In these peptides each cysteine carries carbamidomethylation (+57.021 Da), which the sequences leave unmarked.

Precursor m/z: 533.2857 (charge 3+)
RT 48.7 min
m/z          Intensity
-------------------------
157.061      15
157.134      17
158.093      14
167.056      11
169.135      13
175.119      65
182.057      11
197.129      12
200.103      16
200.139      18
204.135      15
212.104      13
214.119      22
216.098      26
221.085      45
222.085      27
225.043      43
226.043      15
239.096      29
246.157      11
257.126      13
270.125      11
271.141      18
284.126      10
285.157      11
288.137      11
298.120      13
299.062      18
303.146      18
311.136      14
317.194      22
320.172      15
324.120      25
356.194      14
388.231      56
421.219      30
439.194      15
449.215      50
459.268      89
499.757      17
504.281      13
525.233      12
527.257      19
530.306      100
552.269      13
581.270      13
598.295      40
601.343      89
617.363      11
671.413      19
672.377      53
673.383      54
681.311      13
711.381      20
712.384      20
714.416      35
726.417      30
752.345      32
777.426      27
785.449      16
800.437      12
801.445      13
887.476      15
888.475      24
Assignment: AAQQQALSQAAAAAAAR - 99%
Mods: none | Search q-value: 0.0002 | Protein match: ADP,ATP carrier protein (CHLRE_17g697950v5, A0A2K3CNR3) | Protein positions: 416-432 | Species: Chlamydomonas reinhardtii | Observed mass: 1596.835 Da | Order not fixed by the main ion series: A1-Q3
Matched peaks: 158.093 y1-NH3 | 175.119 y1 | 214.119 AAA internal | 246.157 y2 | 271.141 b3 | 285.157 AAAA internal | 317.194 y3 | 388.231 y4 | 459.268 y5 | 527.257 b5 | 530.306 y6 | 581.270 b6-NH3 | 598.295 b6 | 601.343 y7 | 672.377 y8 | 711.381 b7 | 800.437 y9 | 887.476 y10

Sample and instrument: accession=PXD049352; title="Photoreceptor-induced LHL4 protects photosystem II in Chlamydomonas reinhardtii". Organism: Chlamydomonas reinhardtii. Proteins were cut into peptides with trypsin. The mass spectrometer used for acquisition was Orbitrap Exploris 480.